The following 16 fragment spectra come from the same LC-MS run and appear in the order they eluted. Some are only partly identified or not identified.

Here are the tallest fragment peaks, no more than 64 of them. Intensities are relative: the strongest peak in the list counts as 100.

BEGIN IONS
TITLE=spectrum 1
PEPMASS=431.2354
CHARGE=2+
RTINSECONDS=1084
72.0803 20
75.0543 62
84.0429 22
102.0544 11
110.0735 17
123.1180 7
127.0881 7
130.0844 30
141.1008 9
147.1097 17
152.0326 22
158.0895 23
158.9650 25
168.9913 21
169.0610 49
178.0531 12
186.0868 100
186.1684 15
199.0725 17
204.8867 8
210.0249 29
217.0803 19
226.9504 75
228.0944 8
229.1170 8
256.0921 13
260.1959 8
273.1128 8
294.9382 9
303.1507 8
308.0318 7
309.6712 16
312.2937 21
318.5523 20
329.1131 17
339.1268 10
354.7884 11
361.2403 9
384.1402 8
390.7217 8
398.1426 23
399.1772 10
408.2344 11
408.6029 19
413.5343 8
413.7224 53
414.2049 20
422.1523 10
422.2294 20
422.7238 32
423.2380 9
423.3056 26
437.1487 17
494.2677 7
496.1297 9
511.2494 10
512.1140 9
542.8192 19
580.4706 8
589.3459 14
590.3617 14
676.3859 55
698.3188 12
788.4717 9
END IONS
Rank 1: GQSEVTIK
Reliability: fairly high
Stretches of unproven order: G1-Q2, S3-V5, I7-K8
Labelled peaks: 260.20 y2, 361.24 y3, 676.39 y6, 186.09 b2, 130.08 y1-17, 169.06 b2-17, 256.09 b3-17, 158.09 a2, 422.23 precursor-18^2, 422.72 precursor-17^2, 72.08 V immonium, 84.04 E-18 immonium, 102.05 E immonium

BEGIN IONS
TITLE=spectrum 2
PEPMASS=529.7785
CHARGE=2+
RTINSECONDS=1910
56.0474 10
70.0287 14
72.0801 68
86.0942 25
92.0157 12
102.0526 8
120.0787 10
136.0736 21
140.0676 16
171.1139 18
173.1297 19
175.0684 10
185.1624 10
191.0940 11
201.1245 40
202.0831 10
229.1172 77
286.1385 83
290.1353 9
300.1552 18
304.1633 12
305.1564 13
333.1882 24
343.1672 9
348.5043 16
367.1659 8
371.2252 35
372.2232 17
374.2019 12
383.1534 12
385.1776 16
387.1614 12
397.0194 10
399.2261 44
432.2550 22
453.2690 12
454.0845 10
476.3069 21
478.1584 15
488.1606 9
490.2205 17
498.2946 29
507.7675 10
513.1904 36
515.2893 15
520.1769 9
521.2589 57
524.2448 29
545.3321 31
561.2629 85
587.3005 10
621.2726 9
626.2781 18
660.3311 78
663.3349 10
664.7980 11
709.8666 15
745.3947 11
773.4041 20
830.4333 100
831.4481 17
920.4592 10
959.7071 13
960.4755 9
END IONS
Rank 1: VEGLVAADER
Reliability: high
Stretches of unproven order: V1-E2, A7-D8, E9-R10
Labelled peaks: 304.16 y2, 490.22 y4, 561.26 y5, 660.33 y6, 773.40 y7, 830.43 y8, 229.12 b2, 286.14 b3, 399.23 b4, 498.29 b5, 201.12 a2, 371.23 a4, 521.26 precursor-17^2, 171.11 GL internal, 300.16 EGL internal, 72.08 V immonium, 86.09 L/I immonium

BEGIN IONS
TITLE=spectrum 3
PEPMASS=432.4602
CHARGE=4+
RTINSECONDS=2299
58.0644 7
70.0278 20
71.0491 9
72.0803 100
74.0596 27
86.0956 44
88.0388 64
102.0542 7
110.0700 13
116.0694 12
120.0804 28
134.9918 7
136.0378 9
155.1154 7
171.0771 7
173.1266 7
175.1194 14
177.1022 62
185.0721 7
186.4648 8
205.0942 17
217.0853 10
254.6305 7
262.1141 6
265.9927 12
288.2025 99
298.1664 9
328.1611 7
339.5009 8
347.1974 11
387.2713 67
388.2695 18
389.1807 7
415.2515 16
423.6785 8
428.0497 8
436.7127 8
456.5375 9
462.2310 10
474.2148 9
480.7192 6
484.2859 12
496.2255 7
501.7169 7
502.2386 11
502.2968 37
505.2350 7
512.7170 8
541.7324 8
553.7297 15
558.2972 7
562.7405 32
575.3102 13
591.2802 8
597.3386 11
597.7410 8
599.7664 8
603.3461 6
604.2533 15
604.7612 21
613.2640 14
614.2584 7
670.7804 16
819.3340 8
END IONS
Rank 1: GFTVHHGDGTDTDVLR
Reliability: fairly high
Stretches of unproven order: G1-F2, T3-D11
Labelled peaks: 175.12 y1, 288.20 y2, 387.27 y3, 502.30 y4, 603.35 y5, 205.09 b2, 562.74 b11^2, 613.26 b12^2, 670.78 b13^2, 484.29 y4-18, 496.23 b10-18^2, 553.73 b11-18^2, 604.25 b12-18^2, 177.10 a2, 72.08 V immonium, 74.06 T immonium, 86.10 L/I immonium, 88.04 D immonium, 110.07 H immonium, 120.08 F immonium

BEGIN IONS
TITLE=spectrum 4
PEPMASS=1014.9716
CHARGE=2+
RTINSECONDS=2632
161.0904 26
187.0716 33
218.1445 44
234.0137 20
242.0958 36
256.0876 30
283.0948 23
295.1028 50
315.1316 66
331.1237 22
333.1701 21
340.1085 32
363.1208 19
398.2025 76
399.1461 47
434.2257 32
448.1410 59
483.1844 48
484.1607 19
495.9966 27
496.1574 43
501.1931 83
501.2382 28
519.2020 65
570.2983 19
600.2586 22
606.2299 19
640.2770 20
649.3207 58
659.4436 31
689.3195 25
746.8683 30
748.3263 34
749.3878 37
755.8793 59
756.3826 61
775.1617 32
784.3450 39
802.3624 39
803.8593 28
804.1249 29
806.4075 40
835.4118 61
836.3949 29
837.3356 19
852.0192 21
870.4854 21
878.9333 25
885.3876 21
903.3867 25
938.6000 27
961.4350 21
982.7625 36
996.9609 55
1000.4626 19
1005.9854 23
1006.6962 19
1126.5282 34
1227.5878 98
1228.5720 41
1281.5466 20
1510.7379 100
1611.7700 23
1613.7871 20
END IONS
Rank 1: GESGSTPSVTGAYSVGSATDAK
Reliability: fairly high
Stretches of unproven order: G1-E2, S3-G4, P7-V9, G11-Y13, G16-A18, T19-K22
Labelled peaks: 434.23 y4, 649.32 y7, 835.41 y9, 1126.53 y12, 1227.59 y13, 1510.74 y16, 755.88 y16^2, 1611.77 y17, 806.41 y17^2, 187.07 b2, 331.12 b4, 519.20 b6, 802.36 b9, 1281.55 b14, 746.87 y16-18^2, 501.19 b6-18, 784.35 b9-18, 885.39 b10-18, 1005.99 precursor-18^2, 756.38 y16^2 isotope

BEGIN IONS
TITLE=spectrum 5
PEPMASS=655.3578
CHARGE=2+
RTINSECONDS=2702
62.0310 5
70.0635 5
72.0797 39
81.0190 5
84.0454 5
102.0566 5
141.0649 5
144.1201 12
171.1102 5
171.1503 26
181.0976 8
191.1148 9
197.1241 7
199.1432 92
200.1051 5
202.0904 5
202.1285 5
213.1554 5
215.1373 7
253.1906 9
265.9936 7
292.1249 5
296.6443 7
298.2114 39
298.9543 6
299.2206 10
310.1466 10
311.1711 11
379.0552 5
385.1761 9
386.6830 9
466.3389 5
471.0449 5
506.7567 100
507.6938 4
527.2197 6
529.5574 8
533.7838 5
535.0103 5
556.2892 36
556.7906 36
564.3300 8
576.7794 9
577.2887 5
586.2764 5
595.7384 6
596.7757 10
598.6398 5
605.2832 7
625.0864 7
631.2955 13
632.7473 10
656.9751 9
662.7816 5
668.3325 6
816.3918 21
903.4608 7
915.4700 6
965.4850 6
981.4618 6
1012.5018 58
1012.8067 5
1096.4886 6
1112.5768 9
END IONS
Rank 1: VVVPVANPETER
Reliability: fairly high
Stretches of unproven order: P4-V5, A6-N7, P8-R12
Labelled peaks: 631.30 y5, 816.39 y7, 1012.50 y9, 506.76 y9^2, 556.29 y10^2, 199.14 b2, 298.21 b3, 171.15 a2, 171.11 VA internal, 70.06 P immonium, 72.08 V immonium, 84.05 E-18 immonium, 556.79 y10^2 isotope

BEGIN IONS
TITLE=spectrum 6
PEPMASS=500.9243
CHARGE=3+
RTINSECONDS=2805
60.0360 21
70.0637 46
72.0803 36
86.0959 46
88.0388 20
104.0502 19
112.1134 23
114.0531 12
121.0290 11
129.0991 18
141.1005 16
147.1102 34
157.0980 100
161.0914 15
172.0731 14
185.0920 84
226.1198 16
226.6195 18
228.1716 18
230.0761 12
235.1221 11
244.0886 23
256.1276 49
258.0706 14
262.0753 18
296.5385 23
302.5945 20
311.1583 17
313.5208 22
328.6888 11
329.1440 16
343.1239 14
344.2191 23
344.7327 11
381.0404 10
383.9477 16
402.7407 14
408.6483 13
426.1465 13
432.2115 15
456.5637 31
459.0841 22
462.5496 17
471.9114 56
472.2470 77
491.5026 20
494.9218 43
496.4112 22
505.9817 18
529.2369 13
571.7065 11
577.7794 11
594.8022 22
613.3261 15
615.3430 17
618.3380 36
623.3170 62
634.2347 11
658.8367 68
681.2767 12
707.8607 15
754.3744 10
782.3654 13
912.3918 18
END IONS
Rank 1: SPAGDGVDDVKEALK
Reliability: fairly high
Stretches of unproven order: D5-D9, V10-L14
Labelled peaks: 147.11 y1, 344.22 y6^2, 594.80 y11^2, 623.32 y12^2, 658.84 y13^2, 471.91 y14^3, 185.09 b2, 256.13 b3, 681.28 b8-18, 157.10 a2, 494.92 precursor-18^3, 230.08 GDG internal, 329.14 GDGV internal, 70.06 P immonium, 72.08 V immonium, 86.10 L/I immonium, 88.04 D immonium, 472.25 y14^3 isotope

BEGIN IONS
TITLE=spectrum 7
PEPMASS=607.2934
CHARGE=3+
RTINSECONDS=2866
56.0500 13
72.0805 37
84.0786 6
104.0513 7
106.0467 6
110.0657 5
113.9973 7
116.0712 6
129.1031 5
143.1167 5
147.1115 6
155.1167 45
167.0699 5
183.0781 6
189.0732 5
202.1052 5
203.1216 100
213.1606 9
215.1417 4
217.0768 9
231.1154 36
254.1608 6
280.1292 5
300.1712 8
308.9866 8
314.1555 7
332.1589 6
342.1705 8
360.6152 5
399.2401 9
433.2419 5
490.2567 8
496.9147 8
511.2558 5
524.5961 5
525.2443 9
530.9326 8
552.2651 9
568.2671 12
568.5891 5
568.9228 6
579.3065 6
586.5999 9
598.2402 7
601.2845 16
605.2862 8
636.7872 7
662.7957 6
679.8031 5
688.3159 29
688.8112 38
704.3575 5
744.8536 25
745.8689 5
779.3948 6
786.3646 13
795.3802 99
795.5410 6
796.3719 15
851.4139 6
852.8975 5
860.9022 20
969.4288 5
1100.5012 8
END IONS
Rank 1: VMTLSEGNHFVDGGQTK
Reliability: high
Stretches of unproven order: S5-H9, G14-T16
Labelled peaks: 147.11 y1, 433.24 y4, 490.26 y5, 605.29 y6, 704.36 y7, 851.41 y8, 688.32 y13^2, 744.85 y14^2, 795.38 y15^2, 860.90 y16^2, 231.12 b2, 332.16 b3, 969.43 b9, 129.10 y1-18, 116.07 y2-17^2, 679.80 y13-17^2, 786.36 y15-18^2, 314.16 b3-18, 203.12 a2, 601.28 precursor-18^3, 72.08 V immonium, 104.05 M immonium, 688.81 y13^2 isotope

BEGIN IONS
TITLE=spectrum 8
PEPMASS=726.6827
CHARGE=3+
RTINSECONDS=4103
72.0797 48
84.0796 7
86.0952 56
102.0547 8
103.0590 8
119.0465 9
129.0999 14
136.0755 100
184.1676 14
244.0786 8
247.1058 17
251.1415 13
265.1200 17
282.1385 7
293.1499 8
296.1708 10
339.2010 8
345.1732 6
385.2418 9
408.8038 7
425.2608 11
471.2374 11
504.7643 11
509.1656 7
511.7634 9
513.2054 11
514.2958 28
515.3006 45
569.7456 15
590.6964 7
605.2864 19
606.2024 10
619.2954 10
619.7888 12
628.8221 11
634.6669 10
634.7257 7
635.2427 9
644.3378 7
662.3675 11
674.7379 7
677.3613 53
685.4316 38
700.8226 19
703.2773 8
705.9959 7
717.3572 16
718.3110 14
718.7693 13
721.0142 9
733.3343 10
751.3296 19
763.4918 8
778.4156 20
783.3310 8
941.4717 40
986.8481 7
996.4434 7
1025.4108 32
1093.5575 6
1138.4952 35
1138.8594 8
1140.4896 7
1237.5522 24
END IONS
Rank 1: DQGLHEDTELVYTYPIER
Reliability: fairly high
Stretches of unproven order: D1-E9, P15-R18
Labelled peaks: 514.30 y4, 677.36 y5, 778.42 y6, 941.47 y7, 471.24 y7^2, 1025.41 b9, 513.21 b9^2, 1138.50 b10, 569.75 b10^2, 1237.55 b11, 619.30 b11^2, 700.82 b12^2, 751.33 b13^2, 511.76 y8-18^2, 721.01 precursor-17^3, 72.08 V immonium, 86.10 L/I immonium, 102.05 E immonium, 136.08 Y immonium

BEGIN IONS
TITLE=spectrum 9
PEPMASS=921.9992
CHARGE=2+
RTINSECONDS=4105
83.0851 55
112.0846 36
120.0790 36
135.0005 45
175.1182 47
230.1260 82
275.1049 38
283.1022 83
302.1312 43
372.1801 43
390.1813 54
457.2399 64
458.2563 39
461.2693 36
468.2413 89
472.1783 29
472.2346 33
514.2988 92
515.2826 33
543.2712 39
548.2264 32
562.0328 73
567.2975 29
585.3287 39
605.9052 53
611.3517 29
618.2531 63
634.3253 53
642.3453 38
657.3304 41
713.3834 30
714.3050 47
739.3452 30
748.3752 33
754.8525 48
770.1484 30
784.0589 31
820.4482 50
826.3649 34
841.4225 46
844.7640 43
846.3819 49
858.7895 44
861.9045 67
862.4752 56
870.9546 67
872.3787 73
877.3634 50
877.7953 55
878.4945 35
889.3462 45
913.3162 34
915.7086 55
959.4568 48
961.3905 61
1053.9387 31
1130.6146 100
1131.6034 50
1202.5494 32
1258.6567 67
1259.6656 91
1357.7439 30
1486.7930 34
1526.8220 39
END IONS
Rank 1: TALAEVGAPSLTVTNVSGR
Reliability: fairly high
Stretches of unproven order: T1-A4, P9-G18
Labelled peaks: 175.12 y1, 1130.61 y11, 1258.66 y13, 1357.74 y14, 1486.79 y15, 585.33 b6, 642.35 b7, 713.38 b8, 862.48 y18-18^2, 468.24 b5-18, 1259.67 y13 isotope

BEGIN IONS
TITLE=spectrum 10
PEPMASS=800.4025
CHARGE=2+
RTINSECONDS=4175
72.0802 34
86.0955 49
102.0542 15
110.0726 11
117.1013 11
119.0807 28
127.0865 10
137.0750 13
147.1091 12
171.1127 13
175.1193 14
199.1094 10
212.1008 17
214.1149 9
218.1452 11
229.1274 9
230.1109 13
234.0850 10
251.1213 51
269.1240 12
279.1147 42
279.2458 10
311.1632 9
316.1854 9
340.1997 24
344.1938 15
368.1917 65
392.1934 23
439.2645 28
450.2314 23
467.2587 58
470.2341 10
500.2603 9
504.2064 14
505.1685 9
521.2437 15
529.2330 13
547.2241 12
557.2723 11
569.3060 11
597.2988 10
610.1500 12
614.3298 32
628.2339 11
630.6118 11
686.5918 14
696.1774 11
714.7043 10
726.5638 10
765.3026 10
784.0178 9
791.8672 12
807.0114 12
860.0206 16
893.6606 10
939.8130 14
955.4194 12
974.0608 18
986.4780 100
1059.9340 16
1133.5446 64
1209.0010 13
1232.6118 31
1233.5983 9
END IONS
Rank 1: GPNVVFPDADLDAAAK
Reliability: fairly high
Stretches of unproven order: G1-N3, P7-K16
Labelled peaks: 986.48 y10, 1133.54 y11, 1232.61 y12, 269.12 b3, 368.19 b4, 467.26 b5, 614.33 b6, 450.23 b5-17, 597.30 b6-17, 127.09 a2, 340.20 a4, 439.26 a5, 344.19 VFP internal, 72.08 V immonium, 86.10 L/I immonium

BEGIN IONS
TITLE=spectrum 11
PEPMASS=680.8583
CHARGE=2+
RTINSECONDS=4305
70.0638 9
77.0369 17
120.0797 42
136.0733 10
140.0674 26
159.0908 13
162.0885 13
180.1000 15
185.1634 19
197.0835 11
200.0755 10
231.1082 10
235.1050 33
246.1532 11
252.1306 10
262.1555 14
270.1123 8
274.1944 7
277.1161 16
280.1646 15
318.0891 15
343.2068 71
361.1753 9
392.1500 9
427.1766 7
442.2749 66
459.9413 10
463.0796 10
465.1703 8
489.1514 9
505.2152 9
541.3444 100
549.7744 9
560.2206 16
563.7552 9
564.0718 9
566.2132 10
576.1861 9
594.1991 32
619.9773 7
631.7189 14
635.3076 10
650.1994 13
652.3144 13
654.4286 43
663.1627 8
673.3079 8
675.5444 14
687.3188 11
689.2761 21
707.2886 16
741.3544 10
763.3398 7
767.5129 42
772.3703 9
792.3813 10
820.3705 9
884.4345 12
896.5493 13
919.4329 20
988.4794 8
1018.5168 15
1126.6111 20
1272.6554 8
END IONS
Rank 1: FSDDELLVVPAR
Reliability: high
Stretches of unproven order: F1-S2, A11-R12
Labelled peaks: 246.15 y2, 343.21 y3, 442.27 y4, 541.34 y5, 654.43 y6, 767.51 y7, 896.55 y8, 1126.61 y10, 235.11 b2, 465.17 b4, 594.20 b5, 707.29 b6, 820.37 b7, 919.43 b8, 1018.52 b9, 576.19 b5-18, 689.28 b6-18, 792.38 a7, 70.06 P immonium, 120.08 F immonium

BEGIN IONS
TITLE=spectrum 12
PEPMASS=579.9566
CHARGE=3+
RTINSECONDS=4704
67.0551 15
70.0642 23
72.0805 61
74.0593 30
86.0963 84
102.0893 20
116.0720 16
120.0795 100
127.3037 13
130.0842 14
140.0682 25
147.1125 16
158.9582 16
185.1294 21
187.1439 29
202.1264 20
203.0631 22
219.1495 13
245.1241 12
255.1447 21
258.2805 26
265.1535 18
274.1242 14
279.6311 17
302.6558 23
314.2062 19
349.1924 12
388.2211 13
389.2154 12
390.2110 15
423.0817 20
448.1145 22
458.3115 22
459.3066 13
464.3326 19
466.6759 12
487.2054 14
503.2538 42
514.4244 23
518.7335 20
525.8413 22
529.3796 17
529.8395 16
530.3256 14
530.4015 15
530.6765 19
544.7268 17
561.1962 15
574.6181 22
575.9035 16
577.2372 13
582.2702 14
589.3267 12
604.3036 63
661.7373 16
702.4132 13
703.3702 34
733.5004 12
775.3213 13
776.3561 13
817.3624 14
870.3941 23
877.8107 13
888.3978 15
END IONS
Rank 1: TLIC(cam)GDDLFVTNVDR
Reliability: fairly high
Stretches of unproven order: T1-D7, V13-R15
Labelled peaks: 389.22 y3, 503.25 y4, 604.30 y5, 302.66 y5^2, 703.37 y6, 775.32 b7, 888.40 b8, 870.39 b8-18, 74.06 a1, 187.14 a2, 448.11 C(cam)GDD internal, 72.08 V immonium, 86.10 L/I immonium, 120.08 F immonium

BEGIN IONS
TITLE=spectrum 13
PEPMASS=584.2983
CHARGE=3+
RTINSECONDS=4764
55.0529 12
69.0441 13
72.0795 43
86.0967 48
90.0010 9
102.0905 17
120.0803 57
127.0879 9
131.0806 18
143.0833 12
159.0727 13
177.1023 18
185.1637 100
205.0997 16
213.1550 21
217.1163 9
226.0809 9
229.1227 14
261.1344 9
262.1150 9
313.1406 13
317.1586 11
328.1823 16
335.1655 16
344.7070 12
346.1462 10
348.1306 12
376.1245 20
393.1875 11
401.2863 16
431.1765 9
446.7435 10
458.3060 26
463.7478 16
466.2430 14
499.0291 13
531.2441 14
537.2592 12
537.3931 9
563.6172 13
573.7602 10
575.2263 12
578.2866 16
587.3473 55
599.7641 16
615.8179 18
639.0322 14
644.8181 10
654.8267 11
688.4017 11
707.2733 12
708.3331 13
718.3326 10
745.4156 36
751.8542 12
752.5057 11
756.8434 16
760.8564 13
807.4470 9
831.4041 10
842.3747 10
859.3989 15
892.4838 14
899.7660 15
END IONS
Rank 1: VLDVGC(cam)GTGFGTEGLLR
Reliability: fairly high
Stretches of unproven order: V1-L2, V4-G9, L15-R17
Labelled peaks: 401.29 y3, 458.31 y4, 587.35 y5, 688.40 y6, 344.71 y6^2, 745.42 y7, 892.48 y8, 446.74 y8^2, 213.16 b2, 328.18 b3, 859.40 b9, 466.24 y9-18^2, 760.86 y15-18^2, 185.16 a2, 831.40 a9, 578.29 precursor-18^3, 262.12 GFG internal, 376.12 GC(cam)GT internal, 72.08 V immonium, 86.10 L/I immonium, 120.08 F immonium

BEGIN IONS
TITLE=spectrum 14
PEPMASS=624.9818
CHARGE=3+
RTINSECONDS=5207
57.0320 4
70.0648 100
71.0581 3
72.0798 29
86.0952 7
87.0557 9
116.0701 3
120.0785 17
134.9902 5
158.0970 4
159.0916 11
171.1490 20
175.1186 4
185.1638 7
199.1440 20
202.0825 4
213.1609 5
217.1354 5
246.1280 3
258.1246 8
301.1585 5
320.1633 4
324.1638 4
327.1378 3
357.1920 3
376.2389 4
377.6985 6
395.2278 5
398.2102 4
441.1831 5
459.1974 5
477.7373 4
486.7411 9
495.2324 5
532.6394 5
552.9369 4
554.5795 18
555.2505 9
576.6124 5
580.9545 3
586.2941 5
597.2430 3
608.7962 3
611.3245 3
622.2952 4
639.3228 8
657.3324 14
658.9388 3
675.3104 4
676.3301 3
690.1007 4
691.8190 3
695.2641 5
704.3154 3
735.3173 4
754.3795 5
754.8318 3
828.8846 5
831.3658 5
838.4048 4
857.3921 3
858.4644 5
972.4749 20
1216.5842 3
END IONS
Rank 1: VVWASNPFPTTSFTYR
Reliability: fairly high
Stretches of unproven order: W3-N6, P9-S12, F13-Y15
Labelled peaks: 175.12 y1, 586.29 y4, 972.47 y8, 486.74 y8^2, 1216.58 y10, 608.80 y10^2, 199.14 b2, 657.33 b6, 754.38 b7, 477.74 y8-18^2, 828.88 y14-18^2, 639.32 b6-18, 171.15 a2, 202.08 SN internal, 258.12 WA internal, 357.19 VWA internal, 459.20 WASN internal, 70.06 P immonium, 72.08 V immonium, 87.06 N immonium, 120.08 F immonium, 159.09 W immonium

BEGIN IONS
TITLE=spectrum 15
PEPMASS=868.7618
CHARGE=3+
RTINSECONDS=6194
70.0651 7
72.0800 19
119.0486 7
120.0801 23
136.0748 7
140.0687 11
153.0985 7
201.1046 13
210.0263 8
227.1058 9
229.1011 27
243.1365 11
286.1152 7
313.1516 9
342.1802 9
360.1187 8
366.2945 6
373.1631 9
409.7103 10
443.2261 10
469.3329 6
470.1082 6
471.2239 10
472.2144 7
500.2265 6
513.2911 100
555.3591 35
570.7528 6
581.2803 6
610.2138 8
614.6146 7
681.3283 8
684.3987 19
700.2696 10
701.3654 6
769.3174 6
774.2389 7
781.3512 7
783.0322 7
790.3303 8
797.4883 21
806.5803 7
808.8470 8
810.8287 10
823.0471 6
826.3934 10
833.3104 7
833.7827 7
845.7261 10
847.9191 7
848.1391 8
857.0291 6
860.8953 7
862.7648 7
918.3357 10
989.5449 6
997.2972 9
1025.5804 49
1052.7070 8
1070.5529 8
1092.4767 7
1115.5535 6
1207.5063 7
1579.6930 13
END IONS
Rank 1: GDYEYFVHPISDGVPMLEPGLLR
Reliability: low
Labelled peaks: 555.36 y5, 684.40 y6, 797.49 y7, 1025.58 y9, 513.29 y9^2, 1070.55 y19^2, 1579.69 b14, 610.21 b5-18, 781.35 b14-18^2, 862.76 precursor-18^3, 201.10 PM-28 internal, 229.10 PM internal, 342.18 PML internal, 471.22 PMLE internal, 70.07 P immonium, 72.08 V immonium, 120.08 F immonium, 136.07 Y immonium

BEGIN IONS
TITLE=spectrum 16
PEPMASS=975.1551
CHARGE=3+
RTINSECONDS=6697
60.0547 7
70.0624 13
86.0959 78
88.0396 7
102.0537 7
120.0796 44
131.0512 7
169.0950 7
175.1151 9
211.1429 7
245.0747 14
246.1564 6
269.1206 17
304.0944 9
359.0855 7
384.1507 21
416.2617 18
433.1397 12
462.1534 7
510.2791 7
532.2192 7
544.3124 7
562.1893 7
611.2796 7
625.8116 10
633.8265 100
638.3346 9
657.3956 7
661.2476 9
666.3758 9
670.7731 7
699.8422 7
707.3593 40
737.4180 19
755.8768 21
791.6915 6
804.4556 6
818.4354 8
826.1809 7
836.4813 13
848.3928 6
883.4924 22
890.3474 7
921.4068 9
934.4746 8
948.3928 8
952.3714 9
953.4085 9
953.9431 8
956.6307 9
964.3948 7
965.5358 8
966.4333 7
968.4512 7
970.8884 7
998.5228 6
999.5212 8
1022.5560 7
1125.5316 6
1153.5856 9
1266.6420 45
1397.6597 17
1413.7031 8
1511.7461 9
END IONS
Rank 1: APIDIQVVEGMDEIFPGNDPELQGALR
Reliability: high
Stretches of unproven order: A1-P2, I3-V7, D12-E13, P16-N18, P20-E21, G24-R27
Labelled peaks: 416.26 y4, 544.31 y5, 657.40 y6, 883.49 y8, 998.52 y9, 1266.64 y12, 633.83 y12^2, 1413.70 y13, 707.36 y13^2, 169.10 b2, 737.42 b7, 836.48 b8, 965.54 b9, 1022.56 b10, 1153.59 b11, 1397.66 b13, 211.14 PI internal, 245.07 DE internal, 304.09 GMD internal, 384.15 PGND internal, 433.14 EGMD internal, 666.38 PIDIQV internal, 70.06 P immonium, 86.10 L/I immonium, 88.04 D immonium, 102.05 E immonium, 120.08 F immonium

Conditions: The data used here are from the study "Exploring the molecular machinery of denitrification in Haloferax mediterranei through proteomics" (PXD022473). Source organism: Haloferax mediterranei ATCC 33500. Recorded for this sample: strain: R-4 (ATCC 33500); material: membrane fraction (detergent micelles); genotype: wild type; treatment: anaerobic with 50 mM nitrate (denitrifying); time: 6 days anaerobic incubation; medium: 20% salt water with 0.5% yeast extract; extract: Triton X-100 solubilised membrane proteins; method: reversed-phase peptide LC, positive ESI QTOF, Auto MS/MS. Proteins were subjected to digestion with trypsin. MS/MS fragmentation: CID.